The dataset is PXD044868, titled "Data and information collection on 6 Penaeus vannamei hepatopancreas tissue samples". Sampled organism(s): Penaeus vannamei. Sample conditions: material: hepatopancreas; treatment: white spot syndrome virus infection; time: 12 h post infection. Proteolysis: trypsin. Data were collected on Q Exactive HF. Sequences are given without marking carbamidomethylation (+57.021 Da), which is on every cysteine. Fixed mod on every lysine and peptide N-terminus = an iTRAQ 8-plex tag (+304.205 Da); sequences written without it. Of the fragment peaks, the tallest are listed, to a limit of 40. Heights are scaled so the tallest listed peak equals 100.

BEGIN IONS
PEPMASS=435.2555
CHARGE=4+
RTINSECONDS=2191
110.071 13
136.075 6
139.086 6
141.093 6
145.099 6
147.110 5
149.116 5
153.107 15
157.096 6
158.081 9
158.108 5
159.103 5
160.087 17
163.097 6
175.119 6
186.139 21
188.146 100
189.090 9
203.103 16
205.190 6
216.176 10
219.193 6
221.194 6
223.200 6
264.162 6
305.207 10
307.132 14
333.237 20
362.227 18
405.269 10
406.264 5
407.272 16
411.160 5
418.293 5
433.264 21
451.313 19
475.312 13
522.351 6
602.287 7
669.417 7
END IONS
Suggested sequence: GAISADHLFAK [98%]
Modified residues: only the fixed ones | Chemical formula: C65[13C]14H128N20[15N]2O21 | Precursor error: -6.1 ppm | Intensity explained: 21% | Backbone bonds with an ion: 5 of 10 | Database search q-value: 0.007 | Precursor neutral mass: 1736.993 Da | Residues whose order the peaks leave open: I3-L8
Assigned peaks: 433.264 is b2; 451.313 is y1; 362.227 is b1; 110.071 is H immonium; 305.207 is cleaved tag; 405.269 is a2; 669.417 is y3; 522.351 is y2